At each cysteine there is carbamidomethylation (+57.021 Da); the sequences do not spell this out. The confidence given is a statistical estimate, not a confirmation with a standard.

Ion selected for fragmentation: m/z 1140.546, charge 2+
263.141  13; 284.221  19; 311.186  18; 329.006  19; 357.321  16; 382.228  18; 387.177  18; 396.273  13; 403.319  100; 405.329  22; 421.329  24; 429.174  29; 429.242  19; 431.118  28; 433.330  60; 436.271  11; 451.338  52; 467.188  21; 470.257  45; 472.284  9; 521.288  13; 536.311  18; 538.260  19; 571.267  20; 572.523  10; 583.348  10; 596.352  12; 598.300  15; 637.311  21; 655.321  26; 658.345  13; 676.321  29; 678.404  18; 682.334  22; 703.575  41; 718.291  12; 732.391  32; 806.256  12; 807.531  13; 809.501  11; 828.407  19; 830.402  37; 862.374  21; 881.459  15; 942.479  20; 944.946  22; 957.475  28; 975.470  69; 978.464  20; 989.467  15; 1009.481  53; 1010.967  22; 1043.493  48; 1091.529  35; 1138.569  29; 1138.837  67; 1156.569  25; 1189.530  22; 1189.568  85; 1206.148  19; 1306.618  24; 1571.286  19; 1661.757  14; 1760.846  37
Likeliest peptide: EVEFEDLIDVTEEIVQELM (prob. 90%)
PTMs: none | Formula: C100H158N20O38S | Intensity explained: 20% | Backbone bonds with an ion: 7 of 18 | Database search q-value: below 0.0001 | Neutral mass: 2279.077 Da
Fragment matches: y2 +LM (263.14) | y6 (732.39) | y9 +TEE (1091.53) | b7 (862.37) | b8 +I (975.47) | b10 +DV (1189.57) | b14 (1661.76) | b15 +V (1760.85) | b8-H2O (957.48)

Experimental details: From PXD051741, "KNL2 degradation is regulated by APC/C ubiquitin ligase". Origin (species): Arabidopsis thaliana. Sample conditions: extract: IgG bead affinity purification, in-gel tryptic digest. Digest: trypsin. Instrument of acquisition: maXis.